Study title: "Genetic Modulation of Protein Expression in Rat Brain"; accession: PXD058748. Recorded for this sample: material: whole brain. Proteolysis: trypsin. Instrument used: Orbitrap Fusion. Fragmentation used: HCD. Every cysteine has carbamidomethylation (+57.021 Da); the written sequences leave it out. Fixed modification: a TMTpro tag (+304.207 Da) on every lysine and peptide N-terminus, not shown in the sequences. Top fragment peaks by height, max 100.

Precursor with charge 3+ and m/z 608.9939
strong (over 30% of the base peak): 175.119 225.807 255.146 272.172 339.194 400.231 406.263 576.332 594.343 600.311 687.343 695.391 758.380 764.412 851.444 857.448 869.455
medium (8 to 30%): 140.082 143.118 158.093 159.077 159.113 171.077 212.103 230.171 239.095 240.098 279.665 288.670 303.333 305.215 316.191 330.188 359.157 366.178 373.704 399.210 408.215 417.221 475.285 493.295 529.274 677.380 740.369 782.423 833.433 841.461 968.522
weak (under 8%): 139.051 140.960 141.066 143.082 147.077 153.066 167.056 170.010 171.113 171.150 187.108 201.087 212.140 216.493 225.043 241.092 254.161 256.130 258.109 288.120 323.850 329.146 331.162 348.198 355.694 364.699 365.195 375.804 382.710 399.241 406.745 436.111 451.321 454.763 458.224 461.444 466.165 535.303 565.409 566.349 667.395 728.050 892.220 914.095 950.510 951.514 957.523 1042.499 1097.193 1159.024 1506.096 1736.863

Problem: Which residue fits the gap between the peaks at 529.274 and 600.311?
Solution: The gap comes to 71.037. The residue that fits is alanine (A), residue mass 71.037.

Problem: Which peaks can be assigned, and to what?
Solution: 175.12 [y1+ +R]; 272.17 [y2+ +P]; 400.23 [y3+ +Q]; 529.27 [y4+ +E]; 600.31 [y5+ +A]; 687.34 [y6+ +S]; 758.38 [y7+ +A]; 857.45 [y8+ +V]; 406.26 [b1+ +T]; 493.30 [b2+ +S]; 594.34 [b3+ +T]; 695.39 [b4+ +T]; 782.42 [b5+ +S]; 869.46 [b6+ +S]; 968.52 [b7+ +V]; 158.09 [y1-NH3+]; 254.16 [y2-H2O+]; 255.15 [y2-NH3+]; 740.37 [y7-H2O+]; 475.29 [b2-H2O+]; 576.33 [b3-H2O+]; 677.38 [b4-H2O+]; 764.41 [b5-H2O+]; 851.44 [b6-H2O+]; 950.51 [b7-H2O+]; 566.35 [a3+]; 667.40 [a4+]; 841.46 [a6+]; 141.07 [int AS-H2O]; 143.12 [int VA-CO]; 159.08 [int AS]; 159.11 [int SV-CO]; 171.11 [int VA]; 187.11 [int SV]; 201.09 [int AE]; 240.10 [int EQ-H2O]; 258.11 [int EQ]; 288.12 [int SAE]; 329.15 [int AEQ]; 359.16 [int ASAE]; 305.22 [tag ion]

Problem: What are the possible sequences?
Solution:
1. TSTTSSVVASAEQPR: 99%

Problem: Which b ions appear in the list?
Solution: b1, b2, b3, b4, b5, b6 and b7.

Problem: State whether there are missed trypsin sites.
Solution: Zero missed sites.

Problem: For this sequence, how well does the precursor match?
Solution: The theoretical m/z is 608.9923, which gives an error of +2.7 ppm.